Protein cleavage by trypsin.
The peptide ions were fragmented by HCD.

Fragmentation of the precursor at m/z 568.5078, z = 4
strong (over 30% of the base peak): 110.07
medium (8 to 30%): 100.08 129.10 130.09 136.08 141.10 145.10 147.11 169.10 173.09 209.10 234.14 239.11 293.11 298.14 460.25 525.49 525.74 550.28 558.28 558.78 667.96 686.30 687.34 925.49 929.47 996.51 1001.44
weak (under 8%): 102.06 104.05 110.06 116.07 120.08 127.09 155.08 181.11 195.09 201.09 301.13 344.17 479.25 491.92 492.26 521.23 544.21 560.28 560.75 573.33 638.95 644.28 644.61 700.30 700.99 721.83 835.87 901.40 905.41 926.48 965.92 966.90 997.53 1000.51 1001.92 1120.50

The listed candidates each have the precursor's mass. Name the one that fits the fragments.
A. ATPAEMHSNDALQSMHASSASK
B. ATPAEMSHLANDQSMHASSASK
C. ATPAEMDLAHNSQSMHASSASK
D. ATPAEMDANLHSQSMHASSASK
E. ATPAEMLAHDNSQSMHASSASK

C - ATPAEMDLAHNSQSMHASSASK. How many b and y ions does each candidate match? 15 for A, 15 for B, 19 for C, 17 for D and 17 for E.

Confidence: 0.99
Peak annotations: 102.06 = imm E; 104.05 = imm M; 110.07 = imm H; 129.10 = y1-H2O; 130.09 = y1-NH3; 141.10 = PA-CO internal; 145.10 = a2; 147.11 = y1; 155.08 = b2-H2O; 169.10 = PA internal; 173.09 = b2; 181.11 = AH-CO internal; 201.09 = AE internal; 209.10 = AH internal; 234.14 = y2; 298.14 = PAE internal; 344.17 = y7^2; 479.25 = y5; 525.49 = y20^4; 525.74 = y20^4 isotope; 544.21 = PAEMD internal; 550.28 = y6; 560.75 = y11^2; 644.28 = y18^3; 644.61 = y18^3 isotope; 667.96 = y19^3; 686.30 = y13^2; 687.34 = y7; 700.30 = y20^3; 721.83 = y14^2; 835.87 = y16^2; 901.40 = y17^2; 905.41 = y9; 965.92 = y18^2; 1001.44 = y19^2; 1120.50 = y11